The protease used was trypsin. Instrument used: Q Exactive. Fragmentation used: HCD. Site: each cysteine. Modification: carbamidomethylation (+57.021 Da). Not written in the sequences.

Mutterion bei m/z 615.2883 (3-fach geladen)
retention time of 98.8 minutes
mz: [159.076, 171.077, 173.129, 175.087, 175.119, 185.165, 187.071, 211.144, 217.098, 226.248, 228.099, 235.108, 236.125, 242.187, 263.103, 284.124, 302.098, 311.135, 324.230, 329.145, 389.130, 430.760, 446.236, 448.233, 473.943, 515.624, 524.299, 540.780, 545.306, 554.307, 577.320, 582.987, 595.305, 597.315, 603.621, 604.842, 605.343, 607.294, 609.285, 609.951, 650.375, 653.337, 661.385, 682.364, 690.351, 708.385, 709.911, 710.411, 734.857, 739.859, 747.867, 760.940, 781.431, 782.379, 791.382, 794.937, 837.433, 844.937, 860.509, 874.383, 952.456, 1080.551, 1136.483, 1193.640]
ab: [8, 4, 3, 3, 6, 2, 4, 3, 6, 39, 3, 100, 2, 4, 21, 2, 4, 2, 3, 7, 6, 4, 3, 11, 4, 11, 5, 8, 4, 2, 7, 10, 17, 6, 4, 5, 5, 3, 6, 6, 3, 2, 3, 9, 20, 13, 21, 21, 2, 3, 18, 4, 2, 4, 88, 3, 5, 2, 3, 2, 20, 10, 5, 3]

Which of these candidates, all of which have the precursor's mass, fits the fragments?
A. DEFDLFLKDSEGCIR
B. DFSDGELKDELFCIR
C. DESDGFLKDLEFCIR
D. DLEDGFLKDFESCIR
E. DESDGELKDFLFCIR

B, DFSDGELKDELFCIR. Matched b and y ions stand at 2 for A, 15 for B, 9 for C, 2 for D and 6 for E.

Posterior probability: 0.99
What each peak is: internal-GE-CO = 159.076, y1 = 175.119, internal-GE = 187.071, a2 = 235.108, internal-LK = 242.187, b2 = 263.103, internal-DGE = 302.098, internal-SDGE = 389.130, y3 = 448.233, y8++ = 540.780, y4 = 595.305, y9++ = 597.315, precursor-H2O+++ = 609.285, y11++ = 690.351, y5 = 708.385, y12++ = 747.867, y13-H2O++ = 782.379, y13++ = 791.382, y6 = 837.433, y7 = 952.456, y8 = 1080.551, b10 = 1136.483, y9 = 1193.640